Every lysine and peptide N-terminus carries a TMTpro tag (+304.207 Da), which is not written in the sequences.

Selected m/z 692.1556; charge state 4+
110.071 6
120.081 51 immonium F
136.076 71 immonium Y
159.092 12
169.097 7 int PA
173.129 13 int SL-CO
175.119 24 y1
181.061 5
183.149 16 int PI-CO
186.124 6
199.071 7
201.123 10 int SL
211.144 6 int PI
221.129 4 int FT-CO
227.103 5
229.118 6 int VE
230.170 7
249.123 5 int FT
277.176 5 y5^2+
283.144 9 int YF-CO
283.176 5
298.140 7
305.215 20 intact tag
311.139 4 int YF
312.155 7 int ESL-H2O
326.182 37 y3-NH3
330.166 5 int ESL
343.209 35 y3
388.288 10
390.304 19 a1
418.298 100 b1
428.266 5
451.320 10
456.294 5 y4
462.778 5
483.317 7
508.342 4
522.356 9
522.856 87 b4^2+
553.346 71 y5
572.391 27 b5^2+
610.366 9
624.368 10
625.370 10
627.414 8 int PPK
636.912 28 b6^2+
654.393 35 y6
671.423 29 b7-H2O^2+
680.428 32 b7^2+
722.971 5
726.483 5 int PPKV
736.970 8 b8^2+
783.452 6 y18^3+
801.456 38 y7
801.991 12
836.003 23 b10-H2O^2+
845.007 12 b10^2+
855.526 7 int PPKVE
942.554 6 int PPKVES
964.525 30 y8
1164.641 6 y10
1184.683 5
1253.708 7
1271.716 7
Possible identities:
1. LPPKVESLESLYFTPIPAR (99%)
Modified residues: only the fixed ones
Chemical formula: C118[13C]14H211N25[15N]4O34
Precursor mass error: -3.3 ppm
Intensity explained: 84%
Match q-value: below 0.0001
Measured neutral mass: 2764.593 Da

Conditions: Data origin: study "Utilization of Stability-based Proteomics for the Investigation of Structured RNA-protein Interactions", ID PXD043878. Material from Homo sapiens was analysed. Recorded for this sample: strain: LNCaP; material: nuclear lysate. Cleavage enzyme: trypsin. The fragmentation method was HCD, and the measurements were made on Orbitrap Exploris 480.